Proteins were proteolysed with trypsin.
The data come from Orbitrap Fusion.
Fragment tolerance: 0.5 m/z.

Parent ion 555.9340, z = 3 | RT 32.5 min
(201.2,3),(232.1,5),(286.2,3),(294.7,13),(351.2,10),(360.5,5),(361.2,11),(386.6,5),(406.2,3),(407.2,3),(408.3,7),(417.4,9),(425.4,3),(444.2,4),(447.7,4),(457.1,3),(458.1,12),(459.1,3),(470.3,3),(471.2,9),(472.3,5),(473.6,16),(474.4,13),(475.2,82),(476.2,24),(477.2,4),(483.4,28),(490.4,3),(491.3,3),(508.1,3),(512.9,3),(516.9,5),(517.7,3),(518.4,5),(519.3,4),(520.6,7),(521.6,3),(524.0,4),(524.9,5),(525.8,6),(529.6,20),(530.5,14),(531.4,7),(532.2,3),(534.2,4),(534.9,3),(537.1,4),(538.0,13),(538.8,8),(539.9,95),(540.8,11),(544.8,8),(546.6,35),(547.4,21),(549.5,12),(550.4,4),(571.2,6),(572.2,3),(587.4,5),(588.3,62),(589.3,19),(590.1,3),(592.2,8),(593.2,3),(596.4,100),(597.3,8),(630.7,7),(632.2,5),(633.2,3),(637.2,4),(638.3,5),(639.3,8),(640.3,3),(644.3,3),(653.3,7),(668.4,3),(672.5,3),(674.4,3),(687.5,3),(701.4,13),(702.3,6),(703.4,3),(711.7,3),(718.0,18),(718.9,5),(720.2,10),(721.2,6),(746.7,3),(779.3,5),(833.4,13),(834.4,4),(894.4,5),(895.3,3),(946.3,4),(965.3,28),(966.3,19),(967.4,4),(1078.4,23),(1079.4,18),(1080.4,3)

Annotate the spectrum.
  232.1 y2 +GR
  361.2 y3 +E
  475.2 y4 +N
  588.3 y5 +L
  294.7 y5 2+
  701.4 y6 +L
  351.2 y6 2+
  444.2 y8 2+ +DA
  406.2 b3 +YQN
  632.2 b5 +PE
  779.3 b6 +F
  894.4 b7 +D
  965.3 b8 +A
  483.4 b8 2+
  1078.4 b9 +L
  539.9 b9 2+
  596.4 b10 2+ +L
  718.0 b12 2+ +NE
  458.1 y4-NH3
  459.1 y4-NH3 M+1
  476.2 y4 M+1
  589.3 y5 M+1
  702.3 y6 M+1
  895.3 b7 M+1
  966.3 b8 M+1
  1079.4 b9 M+1

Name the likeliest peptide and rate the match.
YQNPEFDALLNEGR
Conf.: 0.99
Close rivals: n/a